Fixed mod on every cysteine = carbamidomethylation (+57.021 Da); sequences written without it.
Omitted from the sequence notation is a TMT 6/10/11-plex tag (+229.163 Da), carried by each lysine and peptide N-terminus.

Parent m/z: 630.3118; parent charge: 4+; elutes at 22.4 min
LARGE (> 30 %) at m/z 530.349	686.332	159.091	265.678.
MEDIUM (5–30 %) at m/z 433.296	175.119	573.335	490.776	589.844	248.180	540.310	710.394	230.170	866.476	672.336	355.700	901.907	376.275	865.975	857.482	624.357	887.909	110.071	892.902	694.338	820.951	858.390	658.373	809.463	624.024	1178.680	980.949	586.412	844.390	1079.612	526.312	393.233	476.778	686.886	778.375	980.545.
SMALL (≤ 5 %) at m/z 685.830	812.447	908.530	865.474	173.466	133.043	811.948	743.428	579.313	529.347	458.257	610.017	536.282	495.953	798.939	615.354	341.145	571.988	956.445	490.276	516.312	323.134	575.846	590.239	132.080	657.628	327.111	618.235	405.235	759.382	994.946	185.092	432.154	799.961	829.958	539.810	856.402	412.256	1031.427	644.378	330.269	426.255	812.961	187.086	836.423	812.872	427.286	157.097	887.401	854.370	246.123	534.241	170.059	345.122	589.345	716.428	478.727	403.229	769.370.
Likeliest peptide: YWDCCKPSCSWPGK
Reliability: 0.99
PTMs: only the fixed ones
Formula: C104[13C]12H171N24[15N]3O29S3
Error: -1.2 ppm
Cleavages seen: 11 of 13
Source protein: Cellulase (CTHT_0045500, G0S9D9)
Residues: 29-42
Fragment assignments: 133.04 -> imm(C(cam)) | 159.09 -> imm(W) | 230.17 -> intact tag | 265.68 -> y3^2 | 327.11 -> internal-PSC-H2O | 345.12 -> internal-PSC | 376.28 -> y1 | 393.23 -> b1 | 432.15 -> internal-PSCS | 433.30 -> y2 | 530.35 -> y3 | 579.31 -> b2 | 618.24 -> internal-PSCSW | 686.33 -> b6^2 | 694.34 -> b3 | 716.43 -> y4 | 769.37 -> b8-H2O^2 | 778.38 -> b8^2 | 854.37 -> b4 | 858.39 -> b9^2 | 892.90 -> b10-H2O^2 | 901.91 -> b10^2 | 994.95 -> b11^2

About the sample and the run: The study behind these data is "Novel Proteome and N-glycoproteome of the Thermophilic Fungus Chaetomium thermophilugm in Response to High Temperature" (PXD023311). Species sampled: Thermochaetoides thermophila. The sample: strain: CGMCC 3.17990; material: mycelium; medium: CCM medium; time: 3 days growth; temperature: 30, 50 and 55 °C mixed in one TMT set; fraction: 2. Protease for the digest: trypsin. MS instrument: Q Exactive Plus | fragmentation: HCD.